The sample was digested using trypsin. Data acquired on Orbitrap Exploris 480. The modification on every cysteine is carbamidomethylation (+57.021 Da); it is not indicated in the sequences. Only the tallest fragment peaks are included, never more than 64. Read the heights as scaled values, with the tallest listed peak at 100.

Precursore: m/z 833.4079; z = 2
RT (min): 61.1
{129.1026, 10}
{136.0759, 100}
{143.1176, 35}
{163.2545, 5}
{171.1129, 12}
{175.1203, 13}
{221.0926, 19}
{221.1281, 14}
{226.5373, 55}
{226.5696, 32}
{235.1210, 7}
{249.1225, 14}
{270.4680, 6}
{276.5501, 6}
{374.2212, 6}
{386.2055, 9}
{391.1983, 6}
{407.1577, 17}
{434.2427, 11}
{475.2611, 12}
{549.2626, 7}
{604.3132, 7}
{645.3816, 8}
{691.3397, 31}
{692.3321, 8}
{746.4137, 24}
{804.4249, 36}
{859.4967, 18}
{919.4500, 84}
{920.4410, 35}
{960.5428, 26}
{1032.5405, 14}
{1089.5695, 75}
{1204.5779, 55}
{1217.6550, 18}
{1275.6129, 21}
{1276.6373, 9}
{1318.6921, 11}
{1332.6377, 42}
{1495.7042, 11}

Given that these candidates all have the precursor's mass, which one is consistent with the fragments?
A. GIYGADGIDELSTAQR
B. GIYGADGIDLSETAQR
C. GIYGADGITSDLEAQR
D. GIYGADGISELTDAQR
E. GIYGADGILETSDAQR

The peptide is GIYGADGIDLSETAQR (B).

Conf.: high
Fragment matches:
175.1203,y1
374.2212,y3
475.2611,y4
604.3132,y5
691.3397,y6
804.4249,y7
919.4500,y8
1032.5405,y9
1089.5695,y10
1204.5779,y11
1275.6129,y12
1332.6377,y13
1495.7042,y14
171.1129,b2
391.1983,b4
143.1176,a2
221.0926,int(YG)
407.1577,int(YGAD)
136.0759,imm Y